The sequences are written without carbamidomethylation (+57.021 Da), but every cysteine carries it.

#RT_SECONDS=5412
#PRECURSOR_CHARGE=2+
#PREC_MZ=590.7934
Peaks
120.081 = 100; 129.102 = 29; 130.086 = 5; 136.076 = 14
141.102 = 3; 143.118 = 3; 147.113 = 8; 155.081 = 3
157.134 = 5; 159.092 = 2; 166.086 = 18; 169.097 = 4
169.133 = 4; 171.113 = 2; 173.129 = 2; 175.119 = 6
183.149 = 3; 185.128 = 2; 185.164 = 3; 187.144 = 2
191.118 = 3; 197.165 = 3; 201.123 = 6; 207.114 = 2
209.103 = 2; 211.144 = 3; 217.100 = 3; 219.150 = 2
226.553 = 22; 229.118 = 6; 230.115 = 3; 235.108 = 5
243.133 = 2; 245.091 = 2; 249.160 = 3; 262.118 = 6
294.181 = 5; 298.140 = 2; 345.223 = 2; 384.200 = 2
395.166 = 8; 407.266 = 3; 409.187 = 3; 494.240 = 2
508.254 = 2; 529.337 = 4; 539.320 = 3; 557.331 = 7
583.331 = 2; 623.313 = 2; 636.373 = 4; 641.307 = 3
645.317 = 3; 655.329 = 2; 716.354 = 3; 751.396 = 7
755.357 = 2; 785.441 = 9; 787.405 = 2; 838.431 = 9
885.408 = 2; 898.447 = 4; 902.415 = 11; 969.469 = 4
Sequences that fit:
* FNFVHAADLF	0.85
* something unlisted	0.15
Calculated mass: 1179.5713 Da
Precursor mass error: +0.8 ppm
Explained intensity: 39%
Protein: Phosphatidylglycerol--prolipoprotein diacylglyceryl transferase (lgt, H9UD18)
Position in protein: 146-155
Taxon: Fervidobacterium pennivorans
Residues the ladder does not order: F1-N2, A7-D8
Peak identities:
120.081: Imm-F
166.086: y(1)
245.091: b(2)-NH3
262.118: b(2)
384.200: int. FVH
395.166: int. HAAD
409.187: b(3)
508.254: b(4)
645.317: b(5)
716.354: b(6)
902.415: b(8)

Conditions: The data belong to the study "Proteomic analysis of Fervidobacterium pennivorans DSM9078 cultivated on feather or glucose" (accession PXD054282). organism=Fervidobacterium pennivorans DSM 9078. Sample conditions: strain: DSM 9078; genome: CP003260. Digestion protease: trypsin. Recorded on Orbitrap Exploris 480.